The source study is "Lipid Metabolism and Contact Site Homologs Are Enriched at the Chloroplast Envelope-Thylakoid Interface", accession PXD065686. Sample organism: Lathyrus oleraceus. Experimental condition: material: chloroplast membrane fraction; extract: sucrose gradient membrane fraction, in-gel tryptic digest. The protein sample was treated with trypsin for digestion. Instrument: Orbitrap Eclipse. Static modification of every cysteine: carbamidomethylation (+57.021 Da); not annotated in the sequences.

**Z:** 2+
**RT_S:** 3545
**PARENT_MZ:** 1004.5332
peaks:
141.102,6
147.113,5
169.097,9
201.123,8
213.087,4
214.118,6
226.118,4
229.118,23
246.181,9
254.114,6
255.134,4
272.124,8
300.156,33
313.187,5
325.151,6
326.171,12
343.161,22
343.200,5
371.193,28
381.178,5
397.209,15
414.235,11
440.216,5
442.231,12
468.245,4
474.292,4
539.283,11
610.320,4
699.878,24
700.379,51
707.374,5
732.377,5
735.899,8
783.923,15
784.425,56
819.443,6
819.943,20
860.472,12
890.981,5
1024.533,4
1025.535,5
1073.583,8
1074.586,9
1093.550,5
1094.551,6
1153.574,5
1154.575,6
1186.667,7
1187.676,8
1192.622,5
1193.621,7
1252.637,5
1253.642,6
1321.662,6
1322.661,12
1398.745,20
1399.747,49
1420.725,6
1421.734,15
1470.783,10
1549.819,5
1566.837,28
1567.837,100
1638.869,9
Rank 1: VEAAAPAPDINVKEEVEVK (99%)
PTMs: none
Error: -0.3 ppm
Bond coverage: 14 of 18
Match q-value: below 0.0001
Measured neutral mass: 2007.052 Da
Stretches of unproven order: V1-E2, N11-V12, V16-E17
Matched peaks:
147.113,y1
201.123,a2
214.118,AAA internal
229.118,b2
246.181,y2
254.114,EAA-H2O internal
272.124,EAA internal
300.156,b3
326.171,PDI internal
343.161,DIN internal
343.200,a4
371.193,b4
381.178,PAPD internal
397.209,APDI internal
414.235,a5
440.216,PDIN internal
442.231,b5
474.292,y4
539.283,b6
610.320,b7
699.878,y12²⁺
707.374,b8
732.377,y6
783.923,y14²⁺
819.443,y15²⁺
860.472,y7
1073.583,y9
1074.586,y9 13C
1186.667,y10
1187.676,y10 13C
1398.745,y12
1549.819,y14-NH3
1566.837,y14